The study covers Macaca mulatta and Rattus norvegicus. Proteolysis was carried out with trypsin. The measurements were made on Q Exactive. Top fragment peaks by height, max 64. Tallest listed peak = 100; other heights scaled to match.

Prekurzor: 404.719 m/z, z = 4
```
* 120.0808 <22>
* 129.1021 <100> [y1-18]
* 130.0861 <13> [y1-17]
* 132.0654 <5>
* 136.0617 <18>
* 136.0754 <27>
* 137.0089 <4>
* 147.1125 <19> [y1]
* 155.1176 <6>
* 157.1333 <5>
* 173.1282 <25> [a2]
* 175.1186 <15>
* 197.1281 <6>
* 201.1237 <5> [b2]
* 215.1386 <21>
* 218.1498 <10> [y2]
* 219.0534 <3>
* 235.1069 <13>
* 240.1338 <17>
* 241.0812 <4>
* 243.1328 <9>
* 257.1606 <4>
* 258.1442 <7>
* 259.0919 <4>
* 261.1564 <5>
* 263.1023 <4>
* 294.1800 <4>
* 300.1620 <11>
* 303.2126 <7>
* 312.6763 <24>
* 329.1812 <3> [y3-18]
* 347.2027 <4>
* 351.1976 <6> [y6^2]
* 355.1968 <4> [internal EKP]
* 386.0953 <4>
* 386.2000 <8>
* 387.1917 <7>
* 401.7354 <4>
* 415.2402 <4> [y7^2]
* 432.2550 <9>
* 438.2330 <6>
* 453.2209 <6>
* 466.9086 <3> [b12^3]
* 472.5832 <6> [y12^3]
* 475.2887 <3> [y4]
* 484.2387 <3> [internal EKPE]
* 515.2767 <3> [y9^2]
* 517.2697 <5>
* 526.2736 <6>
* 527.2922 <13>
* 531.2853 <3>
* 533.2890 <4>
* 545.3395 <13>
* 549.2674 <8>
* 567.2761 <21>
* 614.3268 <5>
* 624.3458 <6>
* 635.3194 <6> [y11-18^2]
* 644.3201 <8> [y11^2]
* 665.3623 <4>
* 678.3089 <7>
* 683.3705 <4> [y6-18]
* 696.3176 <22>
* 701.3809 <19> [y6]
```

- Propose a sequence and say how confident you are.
  TVKEEAEKPEKEAK
Confidence in the match: confident

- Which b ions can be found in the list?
  b2 and b12.

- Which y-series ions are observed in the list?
  y1, y2, y4, y6, y7, y9, y11 and y12.

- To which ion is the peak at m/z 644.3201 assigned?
  m/z 644.3201, ion y11^2, the last 11 residues (EEAEKPEKEAK), charge 2+.